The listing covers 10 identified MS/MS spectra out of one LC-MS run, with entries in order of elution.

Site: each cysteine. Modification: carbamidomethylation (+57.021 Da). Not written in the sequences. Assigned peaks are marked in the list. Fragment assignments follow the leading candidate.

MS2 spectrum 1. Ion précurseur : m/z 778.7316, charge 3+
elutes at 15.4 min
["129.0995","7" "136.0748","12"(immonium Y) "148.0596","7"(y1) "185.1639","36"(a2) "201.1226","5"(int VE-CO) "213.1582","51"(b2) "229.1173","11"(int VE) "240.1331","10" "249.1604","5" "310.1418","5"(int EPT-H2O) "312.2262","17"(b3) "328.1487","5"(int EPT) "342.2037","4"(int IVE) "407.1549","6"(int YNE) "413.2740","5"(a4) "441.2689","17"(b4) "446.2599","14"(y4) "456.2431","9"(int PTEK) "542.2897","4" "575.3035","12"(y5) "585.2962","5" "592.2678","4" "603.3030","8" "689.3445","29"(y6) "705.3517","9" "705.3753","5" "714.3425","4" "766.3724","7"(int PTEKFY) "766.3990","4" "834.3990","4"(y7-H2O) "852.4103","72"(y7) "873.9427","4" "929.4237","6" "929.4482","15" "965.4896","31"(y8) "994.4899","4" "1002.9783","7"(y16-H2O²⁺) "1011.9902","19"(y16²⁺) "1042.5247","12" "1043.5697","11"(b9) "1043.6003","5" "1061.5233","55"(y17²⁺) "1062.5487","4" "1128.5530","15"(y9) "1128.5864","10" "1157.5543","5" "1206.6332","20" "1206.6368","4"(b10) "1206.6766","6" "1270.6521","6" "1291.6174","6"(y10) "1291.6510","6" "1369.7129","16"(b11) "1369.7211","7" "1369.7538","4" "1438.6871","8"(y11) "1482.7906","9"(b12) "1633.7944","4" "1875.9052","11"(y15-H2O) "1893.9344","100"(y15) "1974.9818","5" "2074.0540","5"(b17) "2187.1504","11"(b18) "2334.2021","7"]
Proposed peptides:
1. VIVEPTEKFYYIYNEKGLE (0.99)
Molecular formula: C111H164N22O33; Matched intensity: 77%; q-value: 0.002; Source protein: Complement C3 (C3, P01024); Observed mass: 2333.173 Da

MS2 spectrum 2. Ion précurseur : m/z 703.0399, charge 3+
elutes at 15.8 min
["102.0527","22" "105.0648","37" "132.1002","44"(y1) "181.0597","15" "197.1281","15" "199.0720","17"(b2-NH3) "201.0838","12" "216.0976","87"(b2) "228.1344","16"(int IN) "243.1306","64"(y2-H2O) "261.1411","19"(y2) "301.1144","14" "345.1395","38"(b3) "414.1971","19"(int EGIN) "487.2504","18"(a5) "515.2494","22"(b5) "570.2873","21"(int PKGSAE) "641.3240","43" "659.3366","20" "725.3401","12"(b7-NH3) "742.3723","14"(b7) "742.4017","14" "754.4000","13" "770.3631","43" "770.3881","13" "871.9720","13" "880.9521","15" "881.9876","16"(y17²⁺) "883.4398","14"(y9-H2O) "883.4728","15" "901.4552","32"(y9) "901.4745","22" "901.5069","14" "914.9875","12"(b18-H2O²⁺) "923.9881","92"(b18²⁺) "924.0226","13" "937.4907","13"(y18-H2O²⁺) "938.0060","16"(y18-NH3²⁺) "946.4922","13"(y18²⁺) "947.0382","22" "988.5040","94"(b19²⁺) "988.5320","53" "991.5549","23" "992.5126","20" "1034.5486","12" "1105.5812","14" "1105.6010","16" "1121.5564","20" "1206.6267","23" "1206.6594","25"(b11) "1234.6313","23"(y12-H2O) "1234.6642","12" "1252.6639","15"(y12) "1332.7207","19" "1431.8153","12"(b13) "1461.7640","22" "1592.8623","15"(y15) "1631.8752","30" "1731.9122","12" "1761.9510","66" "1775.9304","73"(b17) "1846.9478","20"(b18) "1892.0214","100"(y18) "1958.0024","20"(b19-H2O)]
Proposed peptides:
1. SQEGINILTHLPKGSAEAEL (0.99)
Molecular formula: C91H151N25O32; Matched intensity: 58%; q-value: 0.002; Source protein: Complement C5 (C5, P01031); Observed mass: 2106.098 Da

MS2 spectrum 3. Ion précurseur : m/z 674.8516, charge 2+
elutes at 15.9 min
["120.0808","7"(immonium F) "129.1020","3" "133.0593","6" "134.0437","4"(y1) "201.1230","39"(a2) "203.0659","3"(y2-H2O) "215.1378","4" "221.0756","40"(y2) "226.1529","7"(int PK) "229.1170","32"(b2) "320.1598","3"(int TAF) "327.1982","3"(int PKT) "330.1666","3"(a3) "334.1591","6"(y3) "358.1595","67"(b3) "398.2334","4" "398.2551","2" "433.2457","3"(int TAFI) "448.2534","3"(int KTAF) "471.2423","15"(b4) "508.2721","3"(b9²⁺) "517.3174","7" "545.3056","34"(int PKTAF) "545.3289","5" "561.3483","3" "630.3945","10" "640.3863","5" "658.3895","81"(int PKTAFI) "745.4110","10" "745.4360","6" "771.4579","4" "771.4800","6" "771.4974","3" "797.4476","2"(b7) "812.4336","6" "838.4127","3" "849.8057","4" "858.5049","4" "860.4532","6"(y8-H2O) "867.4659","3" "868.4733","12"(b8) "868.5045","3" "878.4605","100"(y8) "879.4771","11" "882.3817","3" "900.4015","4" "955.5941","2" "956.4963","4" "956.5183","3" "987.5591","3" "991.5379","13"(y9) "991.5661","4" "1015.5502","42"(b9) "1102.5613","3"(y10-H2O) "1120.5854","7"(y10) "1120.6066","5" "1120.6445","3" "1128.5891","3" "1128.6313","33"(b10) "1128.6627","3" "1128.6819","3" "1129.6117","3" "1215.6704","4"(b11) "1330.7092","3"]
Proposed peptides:
1. DLEIPKTAFISD (0.99)
Molecular formula: C61H97N13O21; Matched intensity: 79%; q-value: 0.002; Source protein: Inter-alpha-trypsin inhibitor heavy chain H1 (ITIH1, P19827); Observed mass: 1347.689 Da

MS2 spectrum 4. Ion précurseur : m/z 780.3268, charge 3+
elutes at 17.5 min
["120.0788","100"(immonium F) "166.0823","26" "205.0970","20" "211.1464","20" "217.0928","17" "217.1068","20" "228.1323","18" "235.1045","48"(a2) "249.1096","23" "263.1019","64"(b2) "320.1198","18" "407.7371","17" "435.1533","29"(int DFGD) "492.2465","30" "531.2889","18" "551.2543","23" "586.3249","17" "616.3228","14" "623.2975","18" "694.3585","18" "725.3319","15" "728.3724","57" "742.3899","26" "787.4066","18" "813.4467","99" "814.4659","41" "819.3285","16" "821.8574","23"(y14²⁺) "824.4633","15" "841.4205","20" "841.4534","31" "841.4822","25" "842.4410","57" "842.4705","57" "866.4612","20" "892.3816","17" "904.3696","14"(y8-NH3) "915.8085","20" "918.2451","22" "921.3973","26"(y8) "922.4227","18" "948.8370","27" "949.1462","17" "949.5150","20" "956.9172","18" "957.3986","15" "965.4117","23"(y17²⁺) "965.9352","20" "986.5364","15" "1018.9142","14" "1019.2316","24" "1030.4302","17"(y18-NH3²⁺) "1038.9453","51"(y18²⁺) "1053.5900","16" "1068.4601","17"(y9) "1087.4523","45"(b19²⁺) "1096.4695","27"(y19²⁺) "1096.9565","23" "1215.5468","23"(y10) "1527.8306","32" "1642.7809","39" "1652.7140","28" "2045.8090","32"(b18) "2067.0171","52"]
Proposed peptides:
1. FDFGDDPSDKFFTSHNGMQF (0.90)
Molecular formula: C106H139N25O34S; Matched intensity: 30%; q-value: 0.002; Source protein: Fibrinogen gamma chain (FGG, P02679); Observed mass: 2337.959 Da

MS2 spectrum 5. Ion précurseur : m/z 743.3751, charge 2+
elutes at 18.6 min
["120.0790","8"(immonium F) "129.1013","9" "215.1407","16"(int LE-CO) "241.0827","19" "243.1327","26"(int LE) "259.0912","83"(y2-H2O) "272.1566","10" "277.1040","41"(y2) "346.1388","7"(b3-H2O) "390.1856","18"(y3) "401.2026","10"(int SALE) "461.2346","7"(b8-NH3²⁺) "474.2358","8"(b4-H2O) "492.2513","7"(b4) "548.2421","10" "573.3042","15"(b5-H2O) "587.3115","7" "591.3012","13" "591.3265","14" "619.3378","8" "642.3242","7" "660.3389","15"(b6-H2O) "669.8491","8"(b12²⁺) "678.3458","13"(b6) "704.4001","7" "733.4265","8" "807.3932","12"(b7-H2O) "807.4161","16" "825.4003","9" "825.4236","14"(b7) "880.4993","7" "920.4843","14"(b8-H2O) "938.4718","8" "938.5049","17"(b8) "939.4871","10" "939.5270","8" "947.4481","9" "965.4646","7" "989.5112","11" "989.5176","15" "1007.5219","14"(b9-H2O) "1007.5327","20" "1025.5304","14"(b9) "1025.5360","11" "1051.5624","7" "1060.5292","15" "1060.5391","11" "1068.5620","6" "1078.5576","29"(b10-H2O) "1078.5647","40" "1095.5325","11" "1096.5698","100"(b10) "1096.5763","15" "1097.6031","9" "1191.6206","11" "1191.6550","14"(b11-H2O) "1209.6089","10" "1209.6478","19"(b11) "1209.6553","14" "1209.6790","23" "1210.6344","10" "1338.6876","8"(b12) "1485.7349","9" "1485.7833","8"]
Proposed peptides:
1. ESFKVSFLSALEE (0.99)
Molecular formula: C68H104N14O23; Matched intensity: 55%; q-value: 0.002; Source protein: Apolipoprotein A-I (APOA1, P02647); Observed mass: 1484.736 Da

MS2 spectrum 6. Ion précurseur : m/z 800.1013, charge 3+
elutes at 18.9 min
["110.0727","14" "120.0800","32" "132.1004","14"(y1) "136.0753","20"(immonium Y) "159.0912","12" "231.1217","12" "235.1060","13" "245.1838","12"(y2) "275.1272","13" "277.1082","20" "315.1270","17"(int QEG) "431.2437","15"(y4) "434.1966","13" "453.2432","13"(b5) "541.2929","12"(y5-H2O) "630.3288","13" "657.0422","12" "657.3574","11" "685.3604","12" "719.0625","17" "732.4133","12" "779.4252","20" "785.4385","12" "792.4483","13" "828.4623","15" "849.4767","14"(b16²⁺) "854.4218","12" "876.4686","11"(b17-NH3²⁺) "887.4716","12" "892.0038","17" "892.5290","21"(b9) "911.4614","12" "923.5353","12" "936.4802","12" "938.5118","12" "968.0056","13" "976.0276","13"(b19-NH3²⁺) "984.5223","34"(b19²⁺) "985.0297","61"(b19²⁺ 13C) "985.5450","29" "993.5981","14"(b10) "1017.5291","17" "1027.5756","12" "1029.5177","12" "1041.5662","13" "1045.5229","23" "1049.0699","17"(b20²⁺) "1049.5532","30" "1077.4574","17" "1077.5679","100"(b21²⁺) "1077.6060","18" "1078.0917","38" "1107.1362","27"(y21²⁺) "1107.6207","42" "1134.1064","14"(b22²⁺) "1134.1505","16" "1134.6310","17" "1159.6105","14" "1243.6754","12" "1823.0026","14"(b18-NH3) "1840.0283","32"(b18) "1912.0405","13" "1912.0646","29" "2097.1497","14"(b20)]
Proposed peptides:
1. ANPGLVARITDKGLQYAAQEGLL (0.90)
Molecular formula: C106H176N30O33; Matched intensity: 41%; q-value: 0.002; Source protein: Lipopolysaccharide-binding protein (LBP, P18428); Observed mass: 2397.282 Da

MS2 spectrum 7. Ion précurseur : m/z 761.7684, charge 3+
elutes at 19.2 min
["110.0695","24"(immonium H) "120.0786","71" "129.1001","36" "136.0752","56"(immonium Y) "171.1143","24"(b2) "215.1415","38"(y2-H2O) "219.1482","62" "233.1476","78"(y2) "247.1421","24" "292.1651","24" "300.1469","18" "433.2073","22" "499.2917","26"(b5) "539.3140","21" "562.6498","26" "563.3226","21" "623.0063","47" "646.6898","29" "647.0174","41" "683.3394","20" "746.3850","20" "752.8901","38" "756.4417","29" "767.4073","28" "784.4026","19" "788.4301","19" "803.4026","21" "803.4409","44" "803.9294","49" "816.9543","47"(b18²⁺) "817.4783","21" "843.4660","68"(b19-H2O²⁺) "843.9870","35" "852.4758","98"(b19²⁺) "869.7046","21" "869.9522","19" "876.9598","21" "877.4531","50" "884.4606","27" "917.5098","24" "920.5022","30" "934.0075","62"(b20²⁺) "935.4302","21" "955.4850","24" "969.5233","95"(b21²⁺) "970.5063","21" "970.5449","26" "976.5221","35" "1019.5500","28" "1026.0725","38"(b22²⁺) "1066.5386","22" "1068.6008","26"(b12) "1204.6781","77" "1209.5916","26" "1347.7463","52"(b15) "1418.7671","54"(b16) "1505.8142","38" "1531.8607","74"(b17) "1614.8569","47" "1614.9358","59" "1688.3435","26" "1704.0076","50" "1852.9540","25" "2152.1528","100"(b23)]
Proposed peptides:
1. LGEKASAGLLGAHAAAITAYALTL (0.90)
Molecular formula: C103H171N27O31; Matched intensity: 39%; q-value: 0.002; Observed mass: 2282.283 Da

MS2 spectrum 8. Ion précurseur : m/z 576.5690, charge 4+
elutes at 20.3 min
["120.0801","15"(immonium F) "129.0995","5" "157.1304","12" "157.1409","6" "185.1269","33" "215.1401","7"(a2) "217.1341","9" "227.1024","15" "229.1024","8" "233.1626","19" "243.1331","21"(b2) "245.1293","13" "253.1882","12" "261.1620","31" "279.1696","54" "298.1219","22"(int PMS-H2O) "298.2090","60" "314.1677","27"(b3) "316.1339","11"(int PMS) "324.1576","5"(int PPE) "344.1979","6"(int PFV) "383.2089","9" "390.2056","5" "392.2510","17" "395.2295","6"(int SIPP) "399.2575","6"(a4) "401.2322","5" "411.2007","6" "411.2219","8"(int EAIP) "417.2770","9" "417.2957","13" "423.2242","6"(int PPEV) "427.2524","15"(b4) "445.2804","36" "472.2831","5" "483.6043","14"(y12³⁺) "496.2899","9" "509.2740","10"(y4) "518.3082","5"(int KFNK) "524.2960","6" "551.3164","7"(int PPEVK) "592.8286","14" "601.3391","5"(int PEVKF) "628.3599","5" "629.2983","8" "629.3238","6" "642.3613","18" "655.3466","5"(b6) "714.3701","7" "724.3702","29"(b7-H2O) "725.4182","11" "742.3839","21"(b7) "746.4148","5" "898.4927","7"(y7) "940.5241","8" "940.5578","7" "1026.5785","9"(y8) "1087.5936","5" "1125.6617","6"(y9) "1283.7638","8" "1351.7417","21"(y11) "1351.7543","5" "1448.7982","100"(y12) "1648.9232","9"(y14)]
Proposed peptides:
1. LEAIPMSIPPEVKFNKPFVF (0.99)
Molecular formula: C112H171N23O27S; Matched intensity: 44%; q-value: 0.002; Source protein: Alpha-1-antitrypsin (SERPINA1, P01009); Observed mass: 2302.247 Da

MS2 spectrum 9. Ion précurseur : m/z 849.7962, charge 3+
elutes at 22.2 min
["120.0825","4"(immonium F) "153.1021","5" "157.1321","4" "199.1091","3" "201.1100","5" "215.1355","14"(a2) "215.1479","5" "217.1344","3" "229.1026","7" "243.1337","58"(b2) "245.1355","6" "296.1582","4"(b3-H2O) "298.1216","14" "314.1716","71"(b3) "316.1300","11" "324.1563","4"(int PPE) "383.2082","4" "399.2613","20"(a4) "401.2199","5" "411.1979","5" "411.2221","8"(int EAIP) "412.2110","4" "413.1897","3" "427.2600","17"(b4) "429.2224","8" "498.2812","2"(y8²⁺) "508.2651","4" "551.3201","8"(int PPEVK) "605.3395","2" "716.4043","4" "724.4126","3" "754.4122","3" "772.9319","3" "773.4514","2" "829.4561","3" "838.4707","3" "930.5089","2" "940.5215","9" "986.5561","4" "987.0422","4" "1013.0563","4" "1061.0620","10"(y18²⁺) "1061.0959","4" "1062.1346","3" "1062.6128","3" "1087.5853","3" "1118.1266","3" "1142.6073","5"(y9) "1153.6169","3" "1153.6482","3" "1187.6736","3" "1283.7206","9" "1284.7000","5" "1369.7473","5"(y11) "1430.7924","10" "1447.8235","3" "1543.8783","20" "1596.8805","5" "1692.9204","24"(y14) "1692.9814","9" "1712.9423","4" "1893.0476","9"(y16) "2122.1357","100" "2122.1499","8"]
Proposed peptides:
1. LEAIPMSIPPEVKFNKPFVFLM (0.90)
Molecular formula: C123H191N25O29S2; Matched intensity: 44%; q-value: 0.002; Source protein: Alpha-1-antitrypsin (SERPINA1, P01009); Observed mass: 2546.367 Da

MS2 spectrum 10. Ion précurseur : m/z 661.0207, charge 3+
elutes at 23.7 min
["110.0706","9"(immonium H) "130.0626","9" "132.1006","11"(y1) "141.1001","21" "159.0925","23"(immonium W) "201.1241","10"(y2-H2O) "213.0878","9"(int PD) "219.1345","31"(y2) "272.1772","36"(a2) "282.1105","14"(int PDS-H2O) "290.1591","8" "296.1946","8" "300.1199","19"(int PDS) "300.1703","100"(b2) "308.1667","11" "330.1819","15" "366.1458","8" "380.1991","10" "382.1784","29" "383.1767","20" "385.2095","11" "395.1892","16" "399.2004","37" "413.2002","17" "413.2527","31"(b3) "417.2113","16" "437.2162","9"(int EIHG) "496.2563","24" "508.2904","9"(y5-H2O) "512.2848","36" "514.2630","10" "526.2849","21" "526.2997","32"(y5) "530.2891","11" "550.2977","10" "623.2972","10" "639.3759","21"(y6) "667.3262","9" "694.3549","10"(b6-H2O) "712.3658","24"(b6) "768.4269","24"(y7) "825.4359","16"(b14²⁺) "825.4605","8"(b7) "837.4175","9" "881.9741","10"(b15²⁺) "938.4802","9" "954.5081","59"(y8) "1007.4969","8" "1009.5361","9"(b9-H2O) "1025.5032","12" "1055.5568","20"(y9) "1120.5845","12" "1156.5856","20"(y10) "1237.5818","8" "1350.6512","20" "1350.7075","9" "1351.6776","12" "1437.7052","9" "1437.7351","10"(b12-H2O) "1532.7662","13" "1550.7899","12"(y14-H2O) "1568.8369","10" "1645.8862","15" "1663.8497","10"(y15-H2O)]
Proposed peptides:
1. LWLPDSLTTWEIHGLSL (0.99)
Molecular formula: C94H141N21O26; Matched intensity: 54%; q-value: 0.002; Observed mass: 1980.040 Da

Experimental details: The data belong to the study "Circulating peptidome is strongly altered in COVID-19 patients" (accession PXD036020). The sample originates from Homo sapiens. Untargeted peptidomics of human citrate plasma to examine how circulating peptides change with SARS-CoV-2 infection and COVID-19 severity. Plasma from severe and mildly symptomatic hospitalised COVID-19 patients was compared with SARS-CoV-2 negative controls. Plasma peptides enriched on QAE Sephadex A-25 anion exchange resin, eluted with 0.5% formic acid, heat-desorbed at 60 °C, C18 SPE desalted; reversed-phase C18 LC-MS/MS in positive ion mode. Experimental condition: material: citrate plasma; extract: peptides (anion exchange enrichment, C18 SPE); clinical group: SARS-CoV-2 negative control. The peptides went into the measurement without being digested by a protease. These spectra were measured on Q Exactive Plus.